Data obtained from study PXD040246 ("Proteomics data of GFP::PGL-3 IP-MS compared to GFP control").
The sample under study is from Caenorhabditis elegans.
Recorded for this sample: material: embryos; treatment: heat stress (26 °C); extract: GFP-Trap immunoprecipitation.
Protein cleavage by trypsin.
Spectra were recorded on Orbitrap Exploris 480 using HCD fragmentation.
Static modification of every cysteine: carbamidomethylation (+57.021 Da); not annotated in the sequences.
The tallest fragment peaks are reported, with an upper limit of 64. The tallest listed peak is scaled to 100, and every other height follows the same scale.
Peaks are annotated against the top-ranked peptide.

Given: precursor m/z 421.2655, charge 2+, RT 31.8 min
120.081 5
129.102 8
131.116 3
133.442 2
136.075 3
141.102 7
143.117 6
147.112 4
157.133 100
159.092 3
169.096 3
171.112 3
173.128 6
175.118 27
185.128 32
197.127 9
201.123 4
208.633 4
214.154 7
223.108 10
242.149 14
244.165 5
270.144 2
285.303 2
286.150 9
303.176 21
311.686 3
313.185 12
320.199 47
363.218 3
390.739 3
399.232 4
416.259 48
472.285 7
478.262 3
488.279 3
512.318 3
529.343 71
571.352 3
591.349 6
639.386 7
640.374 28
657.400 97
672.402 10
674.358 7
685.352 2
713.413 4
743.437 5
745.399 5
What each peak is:
  157.133 a2
  175.118 y1
  185.128 b2
  214.154 int(LQ-28)
  242.149 int(LQ)
  286.150 y2-17
  303.176 y2
  313.185 b3
  399.232 y3-17
  416.259 y3
  512.318 y4-17
  529.343 y4
  640.374 y5-17
  657.400 y5
Shortlist:
#1 ALQILQR (confidence 99%)
Modifications: none; Chemical formula: C37H68N12O10; Theoretical neutral mass: 840.5181 Da; Precursor mass error: -2.0 ppm; Matched intensity: 69%; Bond coverage: 5 of 6; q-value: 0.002; Taxon: Caenorhabditis elegans; Order taken from the database: A1-L2